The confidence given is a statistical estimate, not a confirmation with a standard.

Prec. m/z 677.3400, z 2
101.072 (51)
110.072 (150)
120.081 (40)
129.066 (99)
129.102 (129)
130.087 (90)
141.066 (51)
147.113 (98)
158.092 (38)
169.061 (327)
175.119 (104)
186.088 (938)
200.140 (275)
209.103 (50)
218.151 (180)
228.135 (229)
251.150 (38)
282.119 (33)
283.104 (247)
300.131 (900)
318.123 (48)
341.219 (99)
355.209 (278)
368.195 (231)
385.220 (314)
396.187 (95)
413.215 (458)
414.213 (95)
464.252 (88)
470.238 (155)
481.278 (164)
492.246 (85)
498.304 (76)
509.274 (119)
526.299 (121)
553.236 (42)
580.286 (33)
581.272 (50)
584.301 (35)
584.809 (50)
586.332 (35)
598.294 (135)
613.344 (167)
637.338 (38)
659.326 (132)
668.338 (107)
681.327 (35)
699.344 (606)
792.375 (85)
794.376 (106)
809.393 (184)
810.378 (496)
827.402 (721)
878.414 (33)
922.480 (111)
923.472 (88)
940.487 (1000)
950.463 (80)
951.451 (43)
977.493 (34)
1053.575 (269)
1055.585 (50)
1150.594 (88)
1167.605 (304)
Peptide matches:
1. GQNLLQTQDHAK at M+1 [0.90]
Modifications: none
Matched intensity: 82%
Bonds covered: 10 of 11
Ions assigned: 101.072 [imm. Q], 110.072 [imm. H], 129.102 [y1-H2O], 130.087 [y1-NH3], 147.113 [y1], 158.092 [a2], 169.061 [b2-NH3], 186.088 [b2], 200.140 [y2-H2O], 209.103 [internal HA], 218.151 [y2], 228.135 [internal NL], 282.119 [b3-H2O], 283.104 [b3-NH3], 300.131 [b3], 341.219 [internal NLL], 355.209 [y3], 385.220 [a4], 396.187 [b4-NH3], 413.215 [b4], 470.238 [y4], 498.304 [a5], 509.274 [b5-NH3], 526.299 [b5], 580.286 [y5-H2O], 581.272 [y5-NH3], 598.294 [y5], 668.338 [precursor-NH3^2], 681.327 [y6-H2O], 699.344 [y6], 809.393 [y7-H2O], 810.378 [y7-NH3], 827.402 [y7], 922.480 [y8-H2O], 940.487 [y8], 1053.575 [y9], 1150.594 [y10-NH3], 1167.605 [y10]

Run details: The sample derives from Homo sapiens. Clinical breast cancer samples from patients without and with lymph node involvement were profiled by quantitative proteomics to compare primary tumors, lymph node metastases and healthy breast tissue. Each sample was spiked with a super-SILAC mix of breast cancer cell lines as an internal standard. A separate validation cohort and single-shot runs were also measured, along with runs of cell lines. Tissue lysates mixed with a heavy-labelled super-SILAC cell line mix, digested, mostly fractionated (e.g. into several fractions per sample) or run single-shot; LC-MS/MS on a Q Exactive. The protease here was trypsin. The peptide ions were fragmented by HCD.